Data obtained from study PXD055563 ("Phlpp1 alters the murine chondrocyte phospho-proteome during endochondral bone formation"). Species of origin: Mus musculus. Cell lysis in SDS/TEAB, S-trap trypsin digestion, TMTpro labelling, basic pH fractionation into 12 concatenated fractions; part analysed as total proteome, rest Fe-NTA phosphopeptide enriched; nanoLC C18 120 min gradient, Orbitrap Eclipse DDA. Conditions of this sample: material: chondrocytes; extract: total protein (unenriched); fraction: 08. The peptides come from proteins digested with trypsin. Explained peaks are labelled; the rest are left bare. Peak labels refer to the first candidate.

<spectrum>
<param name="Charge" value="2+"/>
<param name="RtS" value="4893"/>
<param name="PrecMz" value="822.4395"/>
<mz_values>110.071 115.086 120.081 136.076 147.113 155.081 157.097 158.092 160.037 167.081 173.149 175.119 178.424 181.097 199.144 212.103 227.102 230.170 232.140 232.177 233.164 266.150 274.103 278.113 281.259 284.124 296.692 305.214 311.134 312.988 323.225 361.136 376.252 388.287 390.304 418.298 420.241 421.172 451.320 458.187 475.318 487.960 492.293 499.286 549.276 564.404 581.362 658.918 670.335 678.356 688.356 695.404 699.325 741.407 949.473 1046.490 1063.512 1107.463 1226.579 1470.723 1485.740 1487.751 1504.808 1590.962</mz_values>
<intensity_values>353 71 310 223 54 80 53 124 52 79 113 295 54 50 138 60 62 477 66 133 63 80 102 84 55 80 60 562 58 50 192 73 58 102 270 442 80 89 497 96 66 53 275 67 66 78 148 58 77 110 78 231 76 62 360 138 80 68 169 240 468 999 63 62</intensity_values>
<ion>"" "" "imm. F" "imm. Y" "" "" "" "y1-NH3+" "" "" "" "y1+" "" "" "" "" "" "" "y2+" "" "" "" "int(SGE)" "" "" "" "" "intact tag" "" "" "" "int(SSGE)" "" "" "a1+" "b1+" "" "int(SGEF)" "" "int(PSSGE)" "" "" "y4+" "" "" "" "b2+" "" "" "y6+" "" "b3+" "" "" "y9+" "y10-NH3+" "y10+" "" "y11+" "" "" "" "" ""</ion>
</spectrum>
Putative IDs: {"(+304.21)-IYNPSSGEFLGR": "almost certain, 99%"}
PTMs: a TMTpro tag on the N-terminus | Molecular formula: C68[13C]7H115N17[15N]2O22 | Precursor mass error: +0.3 ppm | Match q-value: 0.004 | Protein: Sodium/potassium-transporting ATPase subunit beta-3 (Atp1b3, P97370) | Position in protein: 20-31 | Taxon: Mus musculus | Peptide ends: one end was not made by the enzyme